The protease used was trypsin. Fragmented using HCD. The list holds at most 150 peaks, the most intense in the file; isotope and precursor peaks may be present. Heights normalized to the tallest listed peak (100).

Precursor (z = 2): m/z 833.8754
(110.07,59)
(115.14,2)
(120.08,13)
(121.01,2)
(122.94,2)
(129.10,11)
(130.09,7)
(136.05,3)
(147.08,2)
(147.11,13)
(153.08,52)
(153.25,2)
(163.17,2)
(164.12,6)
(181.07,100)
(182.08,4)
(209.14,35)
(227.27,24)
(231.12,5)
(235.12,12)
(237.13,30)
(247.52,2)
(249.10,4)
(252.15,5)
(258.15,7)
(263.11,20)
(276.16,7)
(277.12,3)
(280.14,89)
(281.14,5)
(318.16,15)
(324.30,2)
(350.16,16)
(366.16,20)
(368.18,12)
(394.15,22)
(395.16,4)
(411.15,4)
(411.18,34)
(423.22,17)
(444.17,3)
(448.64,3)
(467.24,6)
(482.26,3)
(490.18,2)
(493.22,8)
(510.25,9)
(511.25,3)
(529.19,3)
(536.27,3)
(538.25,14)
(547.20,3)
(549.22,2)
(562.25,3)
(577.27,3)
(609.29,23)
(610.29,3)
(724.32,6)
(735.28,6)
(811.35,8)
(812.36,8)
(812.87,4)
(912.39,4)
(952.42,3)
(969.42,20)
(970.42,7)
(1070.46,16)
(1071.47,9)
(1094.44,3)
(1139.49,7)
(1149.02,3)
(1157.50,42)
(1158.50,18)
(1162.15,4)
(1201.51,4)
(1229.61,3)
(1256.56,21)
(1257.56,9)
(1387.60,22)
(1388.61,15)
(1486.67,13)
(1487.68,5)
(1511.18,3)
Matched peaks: 147.11 y1, 276.16 y2, 423.22 y3, 538.25 y4, 609.29 y5, 724.32 y6, 811.35 y7, 912.39 y8, 969.42 y9, 1070.46 y10, 1157.50 y11, 1256.56 y12, 1387.60 y13, 1486.67 y14, 181.07 b1, 280.14 b2, 411.18 b3, 510.25 b4, 129.10 y1-H2O, 130.09 y1-NH3, 258.15 y2-H2O, 1139.49 y11-H2O, 153.08 a1, 252.15 a2, 482.26 a4, 231.12 VM internal, 277.12 FE internal, 110.07 imm. H, 120.08 imm. F, 182.08 b1 isotope, 281.14 b2 isotope, 511.25 b4 isotope, 610.29 y5 isotope, 970.42 y9 isotope, 1071.47 y10 isotope, 1158.50 y11 isotope, 1257.56 y12 isotope, 1388.61 y13 isotope, 1487.68 y14 isotope
Proposed peptide: (+43.01)-HVMVSTGTSDADFEK (prob. 0.90)
Modified residues: carbamylation on the N-terminus | Calculated mass: 1665.7305 Da | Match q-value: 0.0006